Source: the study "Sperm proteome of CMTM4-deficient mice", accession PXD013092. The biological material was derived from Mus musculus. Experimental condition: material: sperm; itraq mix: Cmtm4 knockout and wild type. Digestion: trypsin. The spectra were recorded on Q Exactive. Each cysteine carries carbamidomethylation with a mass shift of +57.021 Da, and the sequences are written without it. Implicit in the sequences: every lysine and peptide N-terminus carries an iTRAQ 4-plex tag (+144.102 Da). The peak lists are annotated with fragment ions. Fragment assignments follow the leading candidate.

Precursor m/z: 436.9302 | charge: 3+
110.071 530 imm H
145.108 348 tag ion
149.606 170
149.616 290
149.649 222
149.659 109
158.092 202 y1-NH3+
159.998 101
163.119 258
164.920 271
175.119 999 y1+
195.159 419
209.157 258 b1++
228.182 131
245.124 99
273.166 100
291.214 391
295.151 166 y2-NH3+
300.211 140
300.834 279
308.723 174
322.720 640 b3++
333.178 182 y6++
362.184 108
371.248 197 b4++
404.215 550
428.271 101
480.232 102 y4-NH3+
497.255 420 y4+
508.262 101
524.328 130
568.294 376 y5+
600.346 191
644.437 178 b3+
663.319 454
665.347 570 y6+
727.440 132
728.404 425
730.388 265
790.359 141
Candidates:
#1 KLNPAANHR, 99%
Modifications: only the fixed ones | Elemental formula: C51[13C]6H97N19[15N]2O14 | Bonds covered: 5 of 8 | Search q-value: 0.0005 | Protein match: Glycerophosphodiester phosphodiesterase 1 (Gde1, Q9JL56) | Observed mass: 1307.769 Da | Order not fixed by the main ion series: L2-N3, A6-H8